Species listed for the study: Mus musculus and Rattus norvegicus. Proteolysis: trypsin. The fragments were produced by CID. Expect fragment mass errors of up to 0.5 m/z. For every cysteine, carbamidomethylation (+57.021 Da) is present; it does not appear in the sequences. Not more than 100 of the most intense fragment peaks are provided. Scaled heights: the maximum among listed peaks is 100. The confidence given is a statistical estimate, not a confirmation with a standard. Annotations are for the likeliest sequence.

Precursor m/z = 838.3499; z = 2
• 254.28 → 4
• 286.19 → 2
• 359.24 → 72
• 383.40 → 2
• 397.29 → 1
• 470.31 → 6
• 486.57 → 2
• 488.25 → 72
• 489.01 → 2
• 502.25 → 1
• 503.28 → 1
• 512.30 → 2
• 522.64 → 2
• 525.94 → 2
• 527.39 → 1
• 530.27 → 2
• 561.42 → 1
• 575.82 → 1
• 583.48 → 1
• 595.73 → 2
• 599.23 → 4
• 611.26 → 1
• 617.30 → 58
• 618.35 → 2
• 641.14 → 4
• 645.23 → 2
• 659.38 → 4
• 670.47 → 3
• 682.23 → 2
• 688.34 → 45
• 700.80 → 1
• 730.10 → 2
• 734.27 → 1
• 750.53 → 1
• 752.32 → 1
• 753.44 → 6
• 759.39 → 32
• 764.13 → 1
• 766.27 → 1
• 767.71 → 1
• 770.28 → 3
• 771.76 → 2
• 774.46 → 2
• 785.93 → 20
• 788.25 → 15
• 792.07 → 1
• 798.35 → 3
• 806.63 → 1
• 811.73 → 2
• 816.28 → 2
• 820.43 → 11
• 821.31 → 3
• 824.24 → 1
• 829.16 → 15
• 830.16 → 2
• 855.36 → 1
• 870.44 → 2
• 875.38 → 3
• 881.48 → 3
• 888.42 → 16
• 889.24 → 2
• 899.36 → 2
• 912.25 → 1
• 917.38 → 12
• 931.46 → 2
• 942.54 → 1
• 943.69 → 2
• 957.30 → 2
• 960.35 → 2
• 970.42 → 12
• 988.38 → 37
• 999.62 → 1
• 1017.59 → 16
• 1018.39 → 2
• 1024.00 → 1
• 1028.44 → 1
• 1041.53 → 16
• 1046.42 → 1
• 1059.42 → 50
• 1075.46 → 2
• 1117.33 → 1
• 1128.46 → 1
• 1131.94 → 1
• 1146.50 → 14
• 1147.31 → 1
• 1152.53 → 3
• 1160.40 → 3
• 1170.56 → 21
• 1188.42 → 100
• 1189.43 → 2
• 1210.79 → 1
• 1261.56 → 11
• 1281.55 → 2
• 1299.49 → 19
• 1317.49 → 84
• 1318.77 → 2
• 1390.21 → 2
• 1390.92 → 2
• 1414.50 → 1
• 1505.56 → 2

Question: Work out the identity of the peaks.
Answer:
359.24 y3
488.25 y4
617.30 y5
688.34 y6
759.39 y7
888.42 y8
1017.59 y9
1146.50 y10
1261.56 y11
1505.56 y13
753.44 y13(2+)
286.19 b3
530.27 b5
659.38 b6
788.25 b7
917.38 b8
988.38 b9
1059.42 b10
1188.42 b11
1317.49 b12
785.93 b14(2+)
470.31 y4-H2O
599.23 y5-H2O
670.47 y6-H2O
870.44 y8-H2O
641.14 b6-H2O
770.28 b7-H2O
970.42 b9-H2O
1041.53 b10-H2O
1170.56 b11-H2O
1299.49 b12-H2O
1160.40 a11
829.16 p-H2O(2+)
618.35 y5 M+1
889.24 y8 M+1
1018.39 y9 M+1
1147.31 y10 M+1
1189.43 b11 M+1

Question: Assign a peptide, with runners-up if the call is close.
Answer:
* GLDEDEEEAAEEPRS: 99%